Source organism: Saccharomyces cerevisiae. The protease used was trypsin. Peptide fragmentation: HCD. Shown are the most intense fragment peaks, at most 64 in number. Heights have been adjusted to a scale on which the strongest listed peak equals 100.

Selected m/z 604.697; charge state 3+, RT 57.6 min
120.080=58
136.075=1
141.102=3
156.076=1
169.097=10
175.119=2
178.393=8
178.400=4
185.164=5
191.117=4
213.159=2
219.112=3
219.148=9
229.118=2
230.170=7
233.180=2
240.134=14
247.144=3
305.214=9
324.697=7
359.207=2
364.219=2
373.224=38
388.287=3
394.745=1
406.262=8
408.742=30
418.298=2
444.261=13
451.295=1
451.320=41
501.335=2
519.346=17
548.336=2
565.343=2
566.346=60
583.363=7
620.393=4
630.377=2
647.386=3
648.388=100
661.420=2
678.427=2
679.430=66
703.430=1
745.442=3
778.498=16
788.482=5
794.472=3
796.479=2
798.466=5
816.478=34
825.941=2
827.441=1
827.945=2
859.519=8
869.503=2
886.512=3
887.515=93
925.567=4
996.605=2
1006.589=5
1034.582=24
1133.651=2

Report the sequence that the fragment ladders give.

The precursor, m/z 604.697 with charge state 3+, has neutral mass 1811.069 Da.

From the C-terminus, the y series, with water plus one proton (19.018) as its origin:
y1 451.320: +432.302 = K(+304.21)
y2 566.346: +115.026 = D
y3 679.430: +113.084 = L/I
y4 778.498: +99.068 = V
y5 925.567: +147.069 = F
y6 996.605: +71.038 = A
Between the last y ion and the whole peptide (MH+): 815.47 = residues not identified by this step

With a proton (1.007) as the starting point, the b ladder from the N-terminus reads:
b1 406.262: +405.255 = T with the terminal +304.21
b2 519.346: +113.084 = L/I
b3 648.388: +129.042 = E
b4 745.442: +97.054 = P
b5 816.478: +71.036 = A
b6 887.515: +71.037 = A
b7 1034.582: +147.067 = F
b8 1133.651: +99.069 = V
Gap between the last b ion and the whole peptide (MH+, less water): 660.41 = residues not identified by this step

Assigned peptide [TMTpro]-TIEPAAFVLDK[TMTpro], theoretical mass 1811.069 Da. These steps cannot tell L from I.

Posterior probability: 99%
Marked peaks: 451.320 is y(1); 566.346 is y(2); 679.430 is y(3); 778.498 is y(4); 925.567 is y(5); 996.605 is y(6); 406.262 is b(1); 519.346 is b(2); 648.388 is b(3); 745.442 is b(4); 816.478 is b(5); 887.515 is b(6); 1034.582 is b(7); 1133.651 is b(8); 548.336 is y(2)-H2O; 661.420 is y(3)-H2O; 501.335 is b(2)-H2O; 630.377 is b(3)-H2O; 798.466 is b(5)-H2O; 869.503 is b(6)-H2O; 620.393 is a(3); 788.482 is a(5); 859.519 is a(6); 1006.589 is a(7); 141.102 is PA-CO internal; 169.097 is PA internal; 185.164 is VL-CO internal; 191.117 is AF-CO internal; 213.159 is VL internal; 219.112 is AF internal; 219.148 is FV-CO internal; 229.118 is LD internal; 240.134 is PAA internal; 247.144 is FV internal; 120.080 is imm. F; 305.214 is cleaved tag